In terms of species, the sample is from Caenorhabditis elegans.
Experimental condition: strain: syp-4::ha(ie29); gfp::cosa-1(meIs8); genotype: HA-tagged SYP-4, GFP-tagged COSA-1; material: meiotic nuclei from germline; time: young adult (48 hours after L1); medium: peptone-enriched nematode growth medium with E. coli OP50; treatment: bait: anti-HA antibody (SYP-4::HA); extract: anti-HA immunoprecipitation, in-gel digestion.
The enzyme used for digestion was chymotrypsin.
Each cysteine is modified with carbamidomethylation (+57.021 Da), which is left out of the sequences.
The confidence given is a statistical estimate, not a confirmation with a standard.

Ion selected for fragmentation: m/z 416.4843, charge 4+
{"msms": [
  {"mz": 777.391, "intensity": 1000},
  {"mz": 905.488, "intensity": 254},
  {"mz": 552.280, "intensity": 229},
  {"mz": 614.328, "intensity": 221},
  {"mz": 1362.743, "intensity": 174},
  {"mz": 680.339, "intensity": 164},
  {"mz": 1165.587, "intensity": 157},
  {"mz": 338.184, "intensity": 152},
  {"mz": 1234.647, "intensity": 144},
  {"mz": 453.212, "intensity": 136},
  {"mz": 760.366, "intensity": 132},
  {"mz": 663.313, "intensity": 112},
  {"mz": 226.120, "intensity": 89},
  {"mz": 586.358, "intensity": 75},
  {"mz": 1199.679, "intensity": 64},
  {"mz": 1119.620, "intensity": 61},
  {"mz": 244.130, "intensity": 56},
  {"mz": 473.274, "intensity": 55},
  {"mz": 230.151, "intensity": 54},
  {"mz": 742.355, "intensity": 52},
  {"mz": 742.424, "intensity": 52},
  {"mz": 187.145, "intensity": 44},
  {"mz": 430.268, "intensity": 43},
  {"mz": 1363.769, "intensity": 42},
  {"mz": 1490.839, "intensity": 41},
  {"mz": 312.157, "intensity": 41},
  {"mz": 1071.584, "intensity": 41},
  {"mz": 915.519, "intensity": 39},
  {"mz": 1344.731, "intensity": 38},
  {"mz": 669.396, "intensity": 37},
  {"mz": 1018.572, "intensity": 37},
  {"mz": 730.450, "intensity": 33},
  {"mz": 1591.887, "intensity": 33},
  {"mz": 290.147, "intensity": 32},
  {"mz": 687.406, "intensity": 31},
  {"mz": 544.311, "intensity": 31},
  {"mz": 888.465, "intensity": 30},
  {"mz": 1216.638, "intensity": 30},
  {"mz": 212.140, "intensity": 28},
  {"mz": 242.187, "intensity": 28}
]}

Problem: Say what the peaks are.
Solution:
m/z 338.184: y2 +RY
m/z 453.212: y3 +D
m/z 552.280: y4 +V
m/z 680.339: y5 +Q
m/z 777.391: y6 +P
m/z 905.488: y7 +K
m/z 1018.572: y8 +I
m/z 1119.620: y9 +T
m/z 1234.647: y10 +D
m/z 1362.743: y11 +K
m/z 1490.839: y12 +K
m/z 1591.887: y13 +T
m/z 544.311: b5
m/z 663.313: y5-NH3
m/z 760.366: y6-NH3
m/z 888.465: y7-NH3
m/z 1216.638: y10-H2O
m/z 1344.731: y11-H2O
m/z 212.140: int. TK-H2O
m/z 226.120: int. PQ
m/z 230.151: int. TK
m/z 242.187: int. IK
m/z 244.130: int. KD
m/z 473.274: int. TKKD

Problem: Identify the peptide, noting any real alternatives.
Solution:
* ATKKDTIKPQVDRY [99%]

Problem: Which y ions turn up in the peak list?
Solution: y2, y3, y4, y5, y6, y7, y8, y9, y10, y11, y12 and y13.

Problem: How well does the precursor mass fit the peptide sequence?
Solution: Error in ppm: -1.2 (calculated m/z 416.4848).

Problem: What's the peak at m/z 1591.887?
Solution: The ion y13 gives the peak at m/z 1591.887; it corresponds to the last 13 residues (TKKDTIKPQVDRY), charge 1+.

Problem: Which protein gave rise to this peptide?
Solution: Adenosylhomocysteinase (ahcy-1, P27604), residues 317 to 330.